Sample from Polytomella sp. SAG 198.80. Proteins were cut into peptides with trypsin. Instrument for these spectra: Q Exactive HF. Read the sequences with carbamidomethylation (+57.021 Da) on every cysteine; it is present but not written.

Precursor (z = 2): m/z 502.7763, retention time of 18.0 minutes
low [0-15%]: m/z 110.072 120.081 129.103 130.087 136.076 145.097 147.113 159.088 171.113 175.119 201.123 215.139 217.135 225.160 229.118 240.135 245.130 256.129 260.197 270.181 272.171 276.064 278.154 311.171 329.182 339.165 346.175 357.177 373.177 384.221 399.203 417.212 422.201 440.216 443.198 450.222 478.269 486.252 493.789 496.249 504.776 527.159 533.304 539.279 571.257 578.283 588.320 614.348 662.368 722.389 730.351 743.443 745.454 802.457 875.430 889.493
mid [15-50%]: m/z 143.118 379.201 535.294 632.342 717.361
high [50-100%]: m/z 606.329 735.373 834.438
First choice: GLVEAGVTMK (prob. 99%)
Modifications: none
Chemical formula: C43H77N11O14S
Mass error: +0.8 ppm
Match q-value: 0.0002
Fragment matches: 735.373: y7, 606.329: y6, 834.438: y8, 717.361: y7-H2O, 379.201: y3, 535.294: y5, 143.118: a2, 171.113: b2, 129.103: y1-H2O, 147.113: y1, 201.123: int VT, 278.154: y2, 229.118: int VE, 329.182: int AGVT, 357.177: int VEAG, 478.269: y4, 130.087: y1-NH3, 588.320: y6-H2O, 270.181: b3